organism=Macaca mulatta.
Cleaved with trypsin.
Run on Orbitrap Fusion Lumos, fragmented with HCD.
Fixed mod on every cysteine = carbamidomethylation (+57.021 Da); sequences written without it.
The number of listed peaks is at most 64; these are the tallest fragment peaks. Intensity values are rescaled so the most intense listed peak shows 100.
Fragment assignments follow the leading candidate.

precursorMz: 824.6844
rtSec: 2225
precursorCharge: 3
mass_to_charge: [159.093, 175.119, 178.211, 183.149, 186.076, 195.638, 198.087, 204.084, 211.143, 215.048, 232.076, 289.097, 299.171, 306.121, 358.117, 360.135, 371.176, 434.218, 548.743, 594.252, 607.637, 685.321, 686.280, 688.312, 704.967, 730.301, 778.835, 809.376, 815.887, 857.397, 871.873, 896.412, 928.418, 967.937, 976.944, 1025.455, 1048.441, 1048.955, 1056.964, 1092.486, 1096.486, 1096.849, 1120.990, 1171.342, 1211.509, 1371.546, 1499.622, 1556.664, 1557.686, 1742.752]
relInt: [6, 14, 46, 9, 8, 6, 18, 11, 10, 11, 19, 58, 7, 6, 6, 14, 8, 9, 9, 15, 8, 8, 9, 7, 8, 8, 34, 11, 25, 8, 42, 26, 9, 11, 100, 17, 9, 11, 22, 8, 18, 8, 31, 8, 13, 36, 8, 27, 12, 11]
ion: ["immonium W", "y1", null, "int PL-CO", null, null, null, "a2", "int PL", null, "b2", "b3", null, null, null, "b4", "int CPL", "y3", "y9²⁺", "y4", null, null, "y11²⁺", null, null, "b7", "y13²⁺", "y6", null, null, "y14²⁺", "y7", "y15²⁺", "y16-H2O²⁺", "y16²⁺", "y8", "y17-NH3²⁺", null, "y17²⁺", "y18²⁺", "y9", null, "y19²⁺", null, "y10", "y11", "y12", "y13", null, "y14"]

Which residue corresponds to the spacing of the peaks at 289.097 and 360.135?
The interval measures 71.038 and matches alanine (A), residue mass 71.037.

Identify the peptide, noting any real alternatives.
ACGACPLWGKCDAESSKCVCR
Posterior probability: 99%

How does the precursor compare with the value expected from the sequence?
From the calculated m/z, 824.6830, an error of +1.7 ppm follows.

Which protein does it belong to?
Complement component C7 (C7, A0A1D5Q0A8), residues 784 to 804 (shared; other genes: 1).

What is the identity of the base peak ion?
The annotation at m/z 976.944 is y16²⁺, which stands for the last 16 residues (PLWGKCDAESSKCVCR), charge 2+.

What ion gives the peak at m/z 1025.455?
You are looking at y8 at m/z 1025.455, which corresponds to the last 8 residues (ESSKCVCR), charge 1+.